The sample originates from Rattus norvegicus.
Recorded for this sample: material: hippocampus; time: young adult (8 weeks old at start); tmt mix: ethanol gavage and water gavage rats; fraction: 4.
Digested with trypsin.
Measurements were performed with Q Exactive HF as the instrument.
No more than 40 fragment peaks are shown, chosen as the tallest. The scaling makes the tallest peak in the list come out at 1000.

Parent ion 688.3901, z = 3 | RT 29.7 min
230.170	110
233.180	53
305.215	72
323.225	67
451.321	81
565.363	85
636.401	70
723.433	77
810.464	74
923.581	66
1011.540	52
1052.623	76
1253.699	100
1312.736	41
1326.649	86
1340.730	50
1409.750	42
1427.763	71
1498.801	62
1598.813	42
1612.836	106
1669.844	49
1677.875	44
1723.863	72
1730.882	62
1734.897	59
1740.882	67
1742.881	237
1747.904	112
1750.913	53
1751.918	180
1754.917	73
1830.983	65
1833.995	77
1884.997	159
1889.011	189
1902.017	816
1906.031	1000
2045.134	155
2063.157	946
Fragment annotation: 305.215 is intact tag; 451.321 is y1; 565.363 is y2; 636.401 is y3; 723.433 is y4; 810.464 is y5; 923.581 is b3; 1011.540 is y7; 1052.623 is b4; 1253.699 is b6; 1312.736 is a7; 1326.649 is y10; 1340.730 is b7; 1409.750 is b8-H2O; 1427.763 is b8; 1498.801 is b9; 1612.836 is b10; 2063.157 is prec
Match: (tmtpro)-K(tmtpro)GEESNSSANK(tmtpro)
Est. probability: 99%
Not ruled out: none close
PTMs: a TMTpro tag on the N-terminus, a TMTpro tag on K1 and a TMTpro tag on K11 | Calculated monoisotopic mass: 2062.1476 Da | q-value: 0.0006 | Protein match: Alpha-soluble NSF attachment protein (Napa, P54921) | Location: 153-163 | Neutral mass: 2062.148 Da | Termini: one end was not made by the enzyme | Stretches of unproven order: G2-E3, S5-N6